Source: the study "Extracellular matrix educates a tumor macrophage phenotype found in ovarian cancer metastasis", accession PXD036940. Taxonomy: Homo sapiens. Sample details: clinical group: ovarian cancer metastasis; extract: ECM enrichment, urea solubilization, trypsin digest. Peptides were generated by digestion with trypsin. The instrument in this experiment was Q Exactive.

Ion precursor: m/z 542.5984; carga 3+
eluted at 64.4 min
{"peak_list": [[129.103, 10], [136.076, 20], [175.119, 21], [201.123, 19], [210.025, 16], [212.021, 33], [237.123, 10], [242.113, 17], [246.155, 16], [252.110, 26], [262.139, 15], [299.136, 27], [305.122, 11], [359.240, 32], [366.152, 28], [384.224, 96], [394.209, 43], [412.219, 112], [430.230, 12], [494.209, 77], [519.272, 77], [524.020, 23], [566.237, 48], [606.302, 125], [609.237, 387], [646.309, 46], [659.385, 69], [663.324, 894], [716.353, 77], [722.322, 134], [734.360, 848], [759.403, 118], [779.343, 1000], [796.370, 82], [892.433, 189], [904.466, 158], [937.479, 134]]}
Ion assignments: 175.119: y1; 246.155: y2; 359.240: y3; 519.272: y4; 606.302: y5; 663.324: y6; 734.360: y7; 904.466: y9; 252.110: b2; 366.152: b3; 494.209: b4; 609.237: b5; 305.122: b5(2+); 722.322: b6; 779.343: b7; 892.433: b8; 716.353: y7-18
ID: (carb)-AHNQDLGLAGSC(cam)LAR
Confidence: 0.90
Alternative assignments: none in contention
Elemental formula: C65H108N24O23S; Share of listed intensity explained: 81%; Bonds covered: 13 of 14; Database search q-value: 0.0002; Observed mass: 1624.773 Da